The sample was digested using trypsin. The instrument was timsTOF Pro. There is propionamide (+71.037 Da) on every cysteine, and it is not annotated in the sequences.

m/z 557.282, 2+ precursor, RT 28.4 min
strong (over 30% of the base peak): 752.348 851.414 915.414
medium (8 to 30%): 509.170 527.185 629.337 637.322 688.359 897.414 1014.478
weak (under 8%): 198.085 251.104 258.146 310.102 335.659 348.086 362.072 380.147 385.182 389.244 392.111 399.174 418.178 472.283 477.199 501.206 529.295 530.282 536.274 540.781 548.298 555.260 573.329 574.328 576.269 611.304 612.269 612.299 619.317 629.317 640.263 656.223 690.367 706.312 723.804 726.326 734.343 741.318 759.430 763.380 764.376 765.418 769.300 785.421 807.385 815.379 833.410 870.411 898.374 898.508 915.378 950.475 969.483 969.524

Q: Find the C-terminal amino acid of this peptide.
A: K, that is, lysine.

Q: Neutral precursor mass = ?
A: Applying (m/z − 1.00728) × 2 yields 1112.549 Da.

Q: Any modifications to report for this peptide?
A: Yes, record oxidation on M6.

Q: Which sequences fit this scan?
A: VVYDTM(ox)IEK [near certain, 99%]

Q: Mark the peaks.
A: 389.244 = y3, 536.274 = y4, 637.322 = y5, 752.348 = y6, 915.414 = y7, 1014.478 = y8, 258.146 = y2-H2O, 619.317 = y5-H2O, 734.343 = y6-H2O, 851.414 = y7-CH4SO, 380.147 = int. YDT, 477.199 = int. DTM(ox)I

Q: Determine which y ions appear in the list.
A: y3, y4, y5, y6, y7 and y8.

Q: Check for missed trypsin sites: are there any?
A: None.